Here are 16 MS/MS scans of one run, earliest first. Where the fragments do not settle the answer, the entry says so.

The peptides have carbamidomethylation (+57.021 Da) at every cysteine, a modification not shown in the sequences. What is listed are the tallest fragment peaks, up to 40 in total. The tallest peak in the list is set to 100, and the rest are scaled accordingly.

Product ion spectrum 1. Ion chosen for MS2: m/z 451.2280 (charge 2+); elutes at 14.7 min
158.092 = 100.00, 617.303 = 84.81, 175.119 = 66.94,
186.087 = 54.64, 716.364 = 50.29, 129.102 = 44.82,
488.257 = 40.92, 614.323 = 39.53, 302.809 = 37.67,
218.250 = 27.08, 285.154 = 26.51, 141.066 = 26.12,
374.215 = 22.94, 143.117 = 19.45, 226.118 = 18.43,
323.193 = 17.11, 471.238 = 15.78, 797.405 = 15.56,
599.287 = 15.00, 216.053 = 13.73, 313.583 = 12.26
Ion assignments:
158.092 a2
175.119 y1
186.087 b2
285.154 b3
374.215 y3
471.238 y4-NH3
488.257 y4
599.287 b6
617.303 y5
716.364 y6
Assignment: NAVENAQR [0.99]
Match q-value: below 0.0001
Protein match: Nucleotide-binding protein PMI0103 (PMI0103, B4EU40)

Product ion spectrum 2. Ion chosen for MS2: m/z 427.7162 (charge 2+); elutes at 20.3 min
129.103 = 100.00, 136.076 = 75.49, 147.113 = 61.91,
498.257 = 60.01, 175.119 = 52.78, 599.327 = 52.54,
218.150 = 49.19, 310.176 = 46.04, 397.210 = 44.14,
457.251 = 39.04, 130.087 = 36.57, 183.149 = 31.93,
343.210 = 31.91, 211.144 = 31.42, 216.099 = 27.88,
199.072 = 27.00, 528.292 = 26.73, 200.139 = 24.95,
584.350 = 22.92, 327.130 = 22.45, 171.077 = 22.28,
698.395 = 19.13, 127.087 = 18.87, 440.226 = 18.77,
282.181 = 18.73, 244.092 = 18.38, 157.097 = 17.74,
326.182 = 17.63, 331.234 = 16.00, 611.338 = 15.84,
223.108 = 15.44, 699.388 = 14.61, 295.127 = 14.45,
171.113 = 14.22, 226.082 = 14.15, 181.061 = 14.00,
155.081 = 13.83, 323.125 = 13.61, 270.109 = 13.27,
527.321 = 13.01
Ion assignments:
129.103 y1-H2O
130.087 y1-NH3
136.076 Y immonium
147.113 y1
216.099 a2
226.082 b2-H2O
244.092 b2
310.176 y2
397.210 y3
498.257 y4
611.338 y5
Assignment: NEITSYK [0.99]
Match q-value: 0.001
Protein match: Proline--tRNA ligase (proS, B4F249)
Likely also present: GVVAAPNAR [z=2] - b2 157.097, y1 175.119, y4 457.251, y5 528.292, y6 599.327, y7 698.395

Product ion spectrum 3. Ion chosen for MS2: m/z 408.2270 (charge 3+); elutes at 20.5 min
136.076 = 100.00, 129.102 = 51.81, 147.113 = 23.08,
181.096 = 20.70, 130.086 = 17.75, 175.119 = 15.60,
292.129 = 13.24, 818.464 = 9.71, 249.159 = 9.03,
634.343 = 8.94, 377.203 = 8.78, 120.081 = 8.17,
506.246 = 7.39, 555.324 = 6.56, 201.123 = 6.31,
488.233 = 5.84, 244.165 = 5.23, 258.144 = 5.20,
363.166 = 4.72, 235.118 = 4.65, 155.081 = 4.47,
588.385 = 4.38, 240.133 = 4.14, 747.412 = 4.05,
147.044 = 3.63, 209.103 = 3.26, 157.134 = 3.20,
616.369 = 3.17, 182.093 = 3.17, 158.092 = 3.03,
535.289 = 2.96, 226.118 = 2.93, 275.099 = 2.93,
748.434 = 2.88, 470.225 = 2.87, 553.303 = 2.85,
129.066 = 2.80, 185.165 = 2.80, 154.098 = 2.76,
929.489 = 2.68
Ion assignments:
129.102 y1-H2O
130.086 y1-NH3
136.076 Y immonium
147.113 y1
249.159 a2
258.144 y2-H2O
292.129 int. YQ
363.166 int. YQA
377.203 y3
488.233 y4-H2O
506.246 y4
634.343 y5
818.464 y7
929.489 y8-NH3
Assignment: IYQAIKETEK [0.99]
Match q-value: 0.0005
Protein match: Aspartate--ammonia ligase (asnA, B4F0D5)

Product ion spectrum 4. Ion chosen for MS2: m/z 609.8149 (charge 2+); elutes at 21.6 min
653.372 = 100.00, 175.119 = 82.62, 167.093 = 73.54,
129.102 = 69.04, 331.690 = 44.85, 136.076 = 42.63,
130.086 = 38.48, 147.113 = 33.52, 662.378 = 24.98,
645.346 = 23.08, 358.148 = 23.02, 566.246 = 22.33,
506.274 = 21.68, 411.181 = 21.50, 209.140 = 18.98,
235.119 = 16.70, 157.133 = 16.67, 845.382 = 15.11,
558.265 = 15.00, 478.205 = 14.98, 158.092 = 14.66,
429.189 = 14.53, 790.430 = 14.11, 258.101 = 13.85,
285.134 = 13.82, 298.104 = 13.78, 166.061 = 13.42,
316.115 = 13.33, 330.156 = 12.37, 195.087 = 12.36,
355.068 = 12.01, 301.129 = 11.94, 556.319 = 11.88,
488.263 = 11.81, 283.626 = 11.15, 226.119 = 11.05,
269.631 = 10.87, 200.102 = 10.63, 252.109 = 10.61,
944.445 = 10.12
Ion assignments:
158.092 y1-NH3
175.119 y1
226.119 int. GPA
298.104 b3-H2O
316.115 b3
556.319 y6
653.372 y7
790.430 y8
Assignment: EADIHPGPAGVR [0.90]
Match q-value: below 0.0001
Protein match: FAD dependent oxidoreductase (PMI1053, B4EVN8)

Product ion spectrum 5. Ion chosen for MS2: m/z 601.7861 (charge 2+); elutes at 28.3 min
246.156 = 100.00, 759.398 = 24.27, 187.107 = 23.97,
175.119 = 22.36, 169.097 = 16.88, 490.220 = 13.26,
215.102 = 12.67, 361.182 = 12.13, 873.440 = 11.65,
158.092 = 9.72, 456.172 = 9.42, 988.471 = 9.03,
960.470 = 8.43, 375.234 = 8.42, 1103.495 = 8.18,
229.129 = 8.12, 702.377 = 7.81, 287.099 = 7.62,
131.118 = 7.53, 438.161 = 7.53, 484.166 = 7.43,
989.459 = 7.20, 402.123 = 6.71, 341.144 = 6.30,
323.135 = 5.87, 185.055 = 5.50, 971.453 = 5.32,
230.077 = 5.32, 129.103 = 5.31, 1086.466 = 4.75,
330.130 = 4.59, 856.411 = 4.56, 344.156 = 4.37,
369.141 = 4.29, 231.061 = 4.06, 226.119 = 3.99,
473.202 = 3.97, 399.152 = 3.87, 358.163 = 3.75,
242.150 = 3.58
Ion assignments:
158.092 y1-NH3
175.119 y1
187.107 a2
215.102 b2
229.129 y2-NH3
230.077 int. DN
231.061 int. DD
246.156 y2
287.099 int. DNG
330.130 b3
344.156 y3-NH3
358.163 int. IED
361.182 y3
402.123 int. DDNG
473.202 y4-NH3
484.166 b5-NH3
490.220 y4
702.377 y6
759.398 y7
856.411 y8-NH3
873.440 y8
988.471 y9
1086.466 y10-NH3
1103.495 y10
Assignment: VDDNGVIEDAR [0.99]
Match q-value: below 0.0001
Protein match: Iron-sulfur cluster assembly scaffold protein IscU (iscU, B4EZU7)

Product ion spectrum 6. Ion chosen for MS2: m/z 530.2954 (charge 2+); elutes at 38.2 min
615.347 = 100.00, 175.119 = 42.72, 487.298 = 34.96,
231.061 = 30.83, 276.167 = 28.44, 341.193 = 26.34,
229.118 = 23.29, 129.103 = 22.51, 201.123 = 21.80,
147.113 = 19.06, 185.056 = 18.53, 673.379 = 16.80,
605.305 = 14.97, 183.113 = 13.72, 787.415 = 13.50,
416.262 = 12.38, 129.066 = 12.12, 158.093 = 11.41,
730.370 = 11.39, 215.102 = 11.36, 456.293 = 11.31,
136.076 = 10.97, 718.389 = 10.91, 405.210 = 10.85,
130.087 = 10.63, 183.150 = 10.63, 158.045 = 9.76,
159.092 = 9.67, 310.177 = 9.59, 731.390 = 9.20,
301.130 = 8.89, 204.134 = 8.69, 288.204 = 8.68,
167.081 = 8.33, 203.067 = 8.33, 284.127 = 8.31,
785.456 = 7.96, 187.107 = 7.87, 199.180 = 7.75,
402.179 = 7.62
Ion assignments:
129.103 y1-H2O
130.087 y1-NH3
136.076 Y immonium
147.113 y1
187.107 y2-NH3
201.123 a2
204.134 y2
229.118 b2
341.193 y3
402.179 int. TYH
605.305 y5
718.389 y6
Assignment: IDIITYHGK [0.99]
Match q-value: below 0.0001
Protein match: Cold-shock protein (PMI2984, B4EZZ5)

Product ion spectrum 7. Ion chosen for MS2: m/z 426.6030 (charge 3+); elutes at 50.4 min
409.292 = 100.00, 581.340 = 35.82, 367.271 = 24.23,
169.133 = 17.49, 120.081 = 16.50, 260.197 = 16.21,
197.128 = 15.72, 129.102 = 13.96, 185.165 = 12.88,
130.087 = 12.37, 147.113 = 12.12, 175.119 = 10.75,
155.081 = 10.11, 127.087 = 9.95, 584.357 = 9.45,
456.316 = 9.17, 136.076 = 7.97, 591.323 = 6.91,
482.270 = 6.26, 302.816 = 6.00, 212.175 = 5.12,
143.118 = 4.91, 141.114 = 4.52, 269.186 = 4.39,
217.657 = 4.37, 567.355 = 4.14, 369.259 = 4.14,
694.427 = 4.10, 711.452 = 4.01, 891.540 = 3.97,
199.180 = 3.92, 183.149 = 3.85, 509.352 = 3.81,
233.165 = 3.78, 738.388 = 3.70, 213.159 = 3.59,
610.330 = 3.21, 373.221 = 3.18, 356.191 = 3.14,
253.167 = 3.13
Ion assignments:
129.102 y1-H2O
130.087 y1-NH3
147.113 y1
185.165 a2
213.159 b2
260.197 y2
369.259 b3
456.316 y4
482.270 int. IRPD
567.355 y5-NH3
581.340 b5
694.427 b6
891.540 y8-H2O
Assignment: VIRPDIQPVIK [0.99]
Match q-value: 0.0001
Protein match: Probable protein kinase UbiB (ubiB, B4EWD1)

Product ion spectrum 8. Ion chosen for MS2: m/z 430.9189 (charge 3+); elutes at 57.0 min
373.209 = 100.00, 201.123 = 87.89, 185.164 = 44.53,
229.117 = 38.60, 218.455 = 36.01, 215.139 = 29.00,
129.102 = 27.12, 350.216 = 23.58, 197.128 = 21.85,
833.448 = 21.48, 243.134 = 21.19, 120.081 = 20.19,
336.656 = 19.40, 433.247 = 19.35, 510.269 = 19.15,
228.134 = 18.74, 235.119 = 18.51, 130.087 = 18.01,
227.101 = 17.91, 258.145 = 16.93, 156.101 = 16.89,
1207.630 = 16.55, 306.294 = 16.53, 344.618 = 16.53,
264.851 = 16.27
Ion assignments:
129.102 y1-H2O
130.087 y1-NH3
201.123 a2
215.139 int. EL-CO
227.101 int. PE
228.134 int. VQ
229.117 b2
235.119 int. HP
243.134 int. EL
258.145 y2-H2O
350.216 int. IVH
373.209 y3
510.269 y4
833.448 y7-NH3
Assignment: VELVQIVHPEK [0.90]
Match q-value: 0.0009
Protein match: Serine--tRNA ligase (serS, B4EV93)

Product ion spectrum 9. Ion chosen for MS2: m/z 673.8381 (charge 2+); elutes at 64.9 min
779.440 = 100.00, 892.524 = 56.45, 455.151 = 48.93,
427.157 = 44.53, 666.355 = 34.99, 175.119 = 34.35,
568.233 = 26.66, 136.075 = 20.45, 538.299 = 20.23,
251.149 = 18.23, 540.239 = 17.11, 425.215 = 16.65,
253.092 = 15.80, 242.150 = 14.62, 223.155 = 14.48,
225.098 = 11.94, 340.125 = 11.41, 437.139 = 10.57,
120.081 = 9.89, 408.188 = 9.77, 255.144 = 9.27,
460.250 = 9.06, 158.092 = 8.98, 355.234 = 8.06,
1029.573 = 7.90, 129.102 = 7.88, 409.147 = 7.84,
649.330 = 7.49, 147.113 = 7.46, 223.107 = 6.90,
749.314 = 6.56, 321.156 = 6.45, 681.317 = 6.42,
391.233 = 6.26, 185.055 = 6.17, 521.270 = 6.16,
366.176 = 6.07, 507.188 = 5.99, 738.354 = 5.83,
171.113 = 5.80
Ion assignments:
136.075 Y immonium
158.092 y1-NH3
175.119 y1
185.055 b2-H2O
223.155 int. HL-CO
225.098 int. DH-CO
242.150 int. LQ
251.149 int. HL
253.092 int. DH
321.156 y2-NH3
340.125 int. SDH
355.234 int. LLQ
366.176 int. DHL
408.188 y3-NH3
425.215 y3
427.157 a4
437.139 b4-H2O
455.151 b4
521.270 y4-NH3
538.299 y4
540.239 a5
568.233 b5
649.330 y5-NH3
666.355 y5
681.317 b6
779.440 y6
892.524 y7
1029.573 y8
Assignment: DSDHLLQLSYR [0.99]
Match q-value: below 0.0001
Protein match: LPS-assembly protein LptD (imp, B4F2H9)

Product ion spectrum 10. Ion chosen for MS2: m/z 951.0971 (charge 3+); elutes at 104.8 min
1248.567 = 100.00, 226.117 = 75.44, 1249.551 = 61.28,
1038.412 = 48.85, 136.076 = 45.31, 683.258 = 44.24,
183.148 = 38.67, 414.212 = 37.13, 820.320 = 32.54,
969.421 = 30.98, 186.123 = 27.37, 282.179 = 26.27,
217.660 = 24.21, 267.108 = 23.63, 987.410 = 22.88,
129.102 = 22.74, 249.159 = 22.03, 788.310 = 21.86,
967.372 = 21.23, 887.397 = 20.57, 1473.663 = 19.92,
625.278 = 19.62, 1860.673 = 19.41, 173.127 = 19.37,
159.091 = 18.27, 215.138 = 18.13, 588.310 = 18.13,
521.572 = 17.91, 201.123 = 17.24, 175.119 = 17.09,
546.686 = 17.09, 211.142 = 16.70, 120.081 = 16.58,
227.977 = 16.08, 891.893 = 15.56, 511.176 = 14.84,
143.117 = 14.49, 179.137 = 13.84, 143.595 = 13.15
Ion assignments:
120.081 F immonium
136.076 Y immonium
173.127 int. VT-CO
175.119 y1
183.148 int. PI-CO
201.123 int. VT
211.142 int. PI
215.138 int. TL
226.117 int. PQ
249.159 a2
267.108 int. HE
282.179 int. PIA
414.212 b3
511.176 int. HEED
683.258 y5
820.320 y6
967.372 y7
969.421 b8-H2O
1038.412 y8
1248.567 y10
1473.663 y12
Assignment: LYHEEDVTLYDPQPIAFHCTCSR [0.90]
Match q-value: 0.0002
Protein match: 33 kDa chaperonin (hslO, B4F026)

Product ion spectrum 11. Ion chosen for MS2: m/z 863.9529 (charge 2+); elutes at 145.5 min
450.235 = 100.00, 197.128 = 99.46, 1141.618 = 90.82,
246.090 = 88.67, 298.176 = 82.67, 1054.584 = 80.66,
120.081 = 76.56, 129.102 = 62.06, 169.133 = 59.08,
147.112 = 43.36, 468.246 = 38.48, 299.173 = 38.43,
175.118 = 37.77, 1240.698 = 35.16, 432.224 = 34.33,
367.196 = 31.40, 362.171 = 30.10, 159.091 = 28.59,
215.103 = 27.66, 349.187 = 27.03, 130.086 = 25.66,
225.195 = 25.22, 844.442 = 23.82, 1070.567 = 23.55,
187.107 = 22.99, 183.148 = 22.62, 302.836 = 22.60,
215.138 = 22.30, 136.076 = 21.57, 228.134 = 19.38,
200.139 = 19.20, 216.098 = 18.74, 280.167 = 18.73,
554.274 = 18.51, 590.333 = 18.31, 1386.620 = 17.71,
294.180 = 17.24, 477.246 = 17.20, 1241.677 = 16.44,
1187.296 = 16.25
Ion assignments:
129.102 y1-H2O
130.086 y1-NH3
147.112 y1
200.139 y2-H2O
246.090 b2
477.246 y5
590.333 y6
1070.567 y10
Assignment: MNIGQILETHLGMAAK [0.90]
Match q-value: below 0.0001
Protein match: DNA-directed RNA polymerase subunit beta (rpoB, B4EYU9)

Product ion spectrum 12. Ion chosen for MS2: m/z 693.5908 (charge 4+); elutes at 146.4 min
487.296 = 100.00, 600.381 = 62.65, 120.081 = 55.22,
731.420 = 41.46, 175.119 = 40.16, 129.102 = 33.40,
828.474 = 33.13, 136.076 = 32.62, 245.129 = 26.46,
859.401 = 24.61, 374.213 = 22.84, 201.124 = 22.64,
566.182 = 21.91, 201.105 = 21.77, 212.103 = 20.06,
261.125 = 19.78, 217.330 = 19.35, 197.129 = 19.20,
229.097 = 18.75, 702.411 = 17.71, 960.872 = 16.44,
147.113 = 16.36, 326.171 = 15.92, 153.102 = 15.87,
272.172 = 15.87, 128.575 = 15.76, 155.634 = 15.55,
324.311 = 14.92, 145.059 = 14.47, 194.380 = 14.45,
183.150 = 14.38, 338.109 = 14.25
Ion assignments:
120.081 F immonium
175.119 y1
201.124 int. TV
212.103 int. GGP
245.129 int. MI
374.213 y3
487.296 y4
600.381 y5
731.420 y6
828.474 y7
Assignment: DTFHGTTVHFVTEELDGGPMIIQAR [0.90]
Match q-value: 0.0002
Protein match: Phosphoribosylglycinamide formyltransferase (purN, B4EY90)

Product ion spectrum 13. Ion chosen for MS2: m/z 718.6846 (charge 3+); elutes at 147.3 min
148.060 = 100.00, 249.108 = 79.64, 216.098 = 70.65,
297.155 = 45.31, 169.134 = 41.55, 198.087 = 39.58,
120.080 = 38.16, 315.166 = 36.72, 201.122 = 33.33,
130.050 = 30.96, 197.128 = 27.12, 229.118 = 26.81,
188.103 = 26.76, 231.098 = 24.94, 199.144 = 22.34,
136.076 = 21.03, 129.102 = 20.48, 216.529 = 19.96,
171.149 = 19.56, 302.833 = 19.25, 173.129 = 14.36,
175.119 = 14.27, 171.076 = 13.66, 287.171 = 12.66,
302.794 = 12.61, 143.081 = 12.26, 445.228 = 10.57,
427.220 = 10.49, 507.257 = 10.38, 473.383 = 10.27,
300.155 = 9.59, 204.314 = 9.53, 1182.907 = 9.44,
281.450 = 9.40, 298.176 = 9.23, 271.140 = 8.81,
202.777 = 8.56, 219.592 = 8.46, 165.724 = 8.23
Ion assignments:
120.080 F immonium
130.050 y1-H2O
136.076 Y immonium
148.060 y1
169.134 int. PV-CO
171.149 int. VV-CO
173.129 int. TV-CO
188.103 a2
197.128 int. PV
198.087 b2-H2O
199.144 int. VV
201.122 int. TV
216.098 b2
229.118 int. VE
231.098 y2-H2O
249.108 y2
287.171 a3
297.155 b3-H2O
298.176 int. PVT
315.166 b3
427.220 y4-H2O
445.228 y4
Assignment: NTVVEYFKDHDFTLPVTE [0.90]
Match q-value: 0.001
Protein match: Hydrolase (PMI2875, B4EZB5)

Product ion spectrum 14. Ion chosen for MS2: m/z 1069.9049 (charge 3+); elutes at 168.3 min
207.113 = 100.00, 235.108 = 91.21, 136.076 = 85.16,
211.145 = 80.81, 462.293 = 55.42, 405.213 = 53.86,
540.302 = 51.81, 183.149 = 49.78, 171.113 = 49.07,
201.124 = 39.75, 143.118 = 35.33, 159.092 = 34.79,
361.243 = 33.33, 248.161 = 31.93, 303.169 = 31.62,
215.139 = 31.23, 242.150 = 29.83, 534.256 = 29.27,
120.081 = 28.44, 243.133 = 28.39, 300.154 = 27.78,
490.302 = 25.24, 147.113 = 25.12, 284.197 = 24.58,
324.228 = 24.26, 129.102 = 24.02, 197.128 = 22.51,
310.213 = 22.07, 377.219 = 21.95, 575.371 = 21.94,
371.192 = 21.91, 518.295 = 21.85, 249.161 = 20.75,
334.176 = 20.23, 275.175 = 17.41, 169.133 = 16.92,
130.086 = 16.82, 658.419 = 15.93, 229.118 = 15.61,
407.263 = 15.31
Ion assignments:
129.102 y1-H2O
130.086 y1-NH3
136.076 Y immonium
143.118 int. IG-CO
147.113 y1
159.092 W immonium
169.133 int. PV-CO
171.113 int. IG
183.149 int. PL-CO
197.128 int. PV
201.124 int. ID-CO
207.113 a2
211.145 int. PL
215.139 int. IT
229.118 int. ID
235.108 b2
243.133 int. LE
248.161 y2
284.197 int. IGL
300.154 int. GLE
310.213 int. PVL
324.228 int. PLI
334.176 int. YIG
361.243 y3
377.219 a4
405.213 b4
462.293 y4
490.302 a5
518.295 b5
540.302 int. PLITD
575.371 y5
Assignment: AYIGLEPLITDPVLHQQNIDDTWLTLTK [0.90]
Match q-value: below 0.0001
Protein match: Lipoprotein (PMI3692, B4EXP2)

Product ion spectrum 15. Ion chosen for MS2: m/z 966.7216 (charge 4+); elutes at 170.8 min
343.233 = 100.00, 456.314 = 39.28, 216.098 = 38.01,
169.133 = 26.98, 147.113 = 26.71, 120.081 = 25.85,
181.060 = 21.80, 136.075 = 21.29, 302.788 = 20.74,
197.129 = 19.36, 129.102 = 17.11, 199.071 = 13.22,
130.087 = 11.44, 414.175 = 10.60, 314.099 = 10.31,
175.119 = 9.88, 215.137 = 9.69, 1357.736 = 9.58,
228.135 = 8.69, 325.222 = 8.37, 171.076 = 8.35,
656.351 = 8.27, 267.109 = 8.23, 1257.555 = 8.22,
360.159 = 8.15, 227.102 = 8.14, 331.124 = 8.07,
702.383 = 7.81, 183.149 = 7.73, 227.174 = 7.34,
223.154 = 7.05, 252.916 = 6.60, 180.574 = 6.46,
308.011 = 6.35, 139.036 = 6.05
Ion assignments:
120.081 F immonium
129.102 y1-H2O
130.087 y1-NH3
147.113 y1
169.133 int. PV-CO
197.129 int. PV
199.071 b2-NH3
215.137 int. TL
216.098 b2
227.102 int. PE
227.174 int. LL
228.135 int. LN
267.109 int. EH
314.099 b3-NH3
325.222 y3-H2O
331.124 b3
343.233 y3
360.159 int. IMD
414.175 int. FEH
456.314 y4
702.383 y6
1357.736 y12
Assignment: SQDNSSDVFEHLLPEDDTLNHLSDINLIMDIPVK [0.60]; none of these [0.40]

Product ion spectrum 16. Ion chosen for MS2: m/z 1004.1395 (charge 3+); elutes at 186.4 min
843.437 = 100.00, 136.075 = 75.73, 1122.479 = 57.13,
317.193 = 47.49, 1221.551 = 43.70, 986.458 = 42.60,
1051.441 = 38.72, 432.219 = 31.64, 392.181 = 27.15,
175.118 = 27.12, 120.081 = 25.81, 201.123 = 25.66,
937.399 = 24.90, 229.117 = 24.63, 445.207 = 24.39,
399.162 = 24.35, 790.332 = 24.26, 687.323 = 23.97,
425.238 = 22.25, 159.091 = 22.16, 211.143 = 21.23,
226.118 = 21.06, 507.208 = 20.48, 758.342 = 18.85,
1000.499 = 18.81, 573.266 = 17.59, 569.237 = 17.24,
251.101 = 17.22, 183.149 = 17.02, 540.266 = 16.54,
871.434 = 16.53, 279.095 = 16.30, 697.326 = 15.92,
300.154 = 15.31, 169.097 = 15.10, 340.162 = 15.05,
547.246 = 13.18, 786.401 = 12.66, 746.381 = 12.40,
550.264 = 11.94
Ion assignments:
120.081 F immonium
136.075 Y immonium
169.097 int. PA
175.118 y1
201.123 a2
229.117 b2
251.101 int. DY-CO
279.095 int. DY
300.154 int. AID
317.193 y3
392.181 int. IDY
432.219 y4
445.207 int. PAFE
507.208 int. DYLD
547.246 y5
573.266 int. PAFEQ
790.332 y7
937.399 y8
986.458 b9
1051.441 y9
1122.479 y10
1221.551 y11
Assignment: EVPAFEQNAIDYLDAIVANFNEDDAAR [0.90]
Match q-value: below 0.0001
Protein match: Adenylosuccinate lyase (purB, B4EVG0)

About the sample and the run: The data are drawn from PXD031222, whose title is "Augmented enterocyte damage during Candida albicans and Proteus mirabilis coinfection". The study covers Candida albicans and Proteus mirabilis HI4320. Experimental condition: strain: HI4320; medium: KBM cell culture medium; treatment: none (unconditioned medium); time: 5 h. Protein cleavage by trypsin. Measurements were performed with Q Exactive HF as the instrument.